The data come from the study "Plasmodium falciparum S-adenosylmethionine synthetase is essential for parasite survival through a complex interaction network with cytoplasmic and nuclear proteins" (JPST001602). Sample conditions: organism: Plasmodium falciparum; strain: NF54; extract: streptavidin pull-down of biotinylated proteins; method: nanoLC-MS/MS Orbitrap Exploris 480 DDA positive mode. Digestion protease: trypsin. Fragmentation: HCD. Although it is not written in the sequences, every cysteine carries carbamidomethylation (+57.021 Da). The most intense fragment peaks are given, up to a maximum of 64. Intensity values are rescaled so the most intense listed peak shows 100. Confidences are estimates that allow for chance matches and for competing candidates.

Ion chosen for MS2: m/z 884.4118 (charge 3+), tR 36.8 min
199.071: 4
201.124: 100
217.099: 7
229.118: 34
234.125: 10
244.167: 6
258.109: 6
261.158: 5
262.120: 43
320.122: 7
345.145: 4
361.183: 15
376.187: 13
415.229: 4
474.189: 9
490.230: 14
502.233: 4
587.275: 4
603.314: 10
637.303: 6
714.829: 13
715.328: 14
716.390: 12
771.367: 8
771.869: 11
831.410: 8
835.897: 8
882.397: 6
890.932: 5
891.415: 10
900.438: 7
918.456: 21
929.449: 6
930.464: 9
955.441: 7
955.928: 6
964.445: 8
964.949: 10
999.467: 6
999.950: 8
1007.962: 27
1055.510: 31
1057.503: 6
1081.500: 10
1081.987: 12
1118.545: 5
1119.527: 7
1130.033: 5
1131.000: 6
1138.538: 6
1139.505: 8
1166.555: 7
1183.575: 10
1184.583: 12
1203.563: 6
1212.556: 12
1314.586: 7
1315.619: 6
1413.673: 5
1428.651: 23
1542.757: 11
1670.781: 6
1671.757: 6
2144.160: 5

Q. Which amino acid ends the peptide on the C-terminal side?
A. That is arginine (R).

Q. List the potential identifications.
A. DIFNFSEQEINMQHSDILEGER - almost certain, 99%

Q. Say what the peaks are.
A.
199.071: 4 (unknown)
201.124: 100 (a2)
217.099: 7 (unknown)
229.118: 34 (b2)
234.125: 10 (int. FN-CO)
244.167: 6 (unknown)
258.109: 6 (int. EQ)
261.158: 5 (int. IF)
262.120: 43 (int. FN)
320.122: 7 (unknown)
345.145: 4 (unknown)
361.183: 15 (y3)
376.187: 13 (b3)
415.229: 4 (unknown)
474.189: 9 (unknown)
490.230: 14 (b4)
502.233: 4 (unknown)
587.275: 4 (unknown)
603.314: 10 (y5)
637.303: 6 (b5)
714.829: 13 (y12(2+))
715.328: 14 (y12(2+) isotope)
716.390: 12 (y6)
771.367: 8 (y13(2+))
771.869: 11 (y13(2+) isotope)
831.410: 8 (y7)
835.897: 8 (y14(2+))
882.397: 6 (unknown)
890.932: 5 (y15-H2O(2+))
891.415: 10 (y15-NH3(2+))
900.438: 7 (y8-H2O)
918.456: 21 (y8)
929.449: 6 (unknown)
930.464: 9 (unknown)
955.441: 7 (y16-H2O(2+))
955.928: 6 (y16-NH3(2+))
964.445: 8 (y16(2+))
964.949: 10 (y16(2+) isotope)
999.467: 6 (unknown)
999.950: 8 (unknown)
1007.962: 27 (y17(2+))
1055.510: 31 (y9)
1057.503: 6 (unknown)
1081.500: 10 (b18(2+))
1081.987: 12 (unknown)
1118.545: 5 (unknown)
1119.527: 7 (unknown)
1130.033: 5 (unknown)
1131.000: 6 (unknown)
1138.538: 6 (unknown)
1139.505: 8 (unknown)
1166.555: 7 (y10-NH3)
1183.575: 10 (y10)
1184.583: 12 (y10 isotope)
1203.563: 6 (unknown)
1212.556: 12 (unknown)
1314.586: 7 (unknown)
1315.619: 6 (unknown)
1413.673: 5 (unknown)
1428.651: 23 (y12)
1542.757: 11 (unknown)
1670.781: 6 (y14)
1671.757: 6 (unknown)
2144.160: 5 (unknown)

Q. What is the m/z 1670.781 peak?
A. The identity of the m/z 1670.781 peak is y14: the last 14 residues (EINMQHSDILEGER), charge 1+.

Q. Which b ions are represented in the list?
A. b2, b3, b4, b5 and b18.

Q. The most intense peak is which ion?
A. Identity of m/z 201.124: a2 - the first 2 residues (DI), charge 1+, minus CO.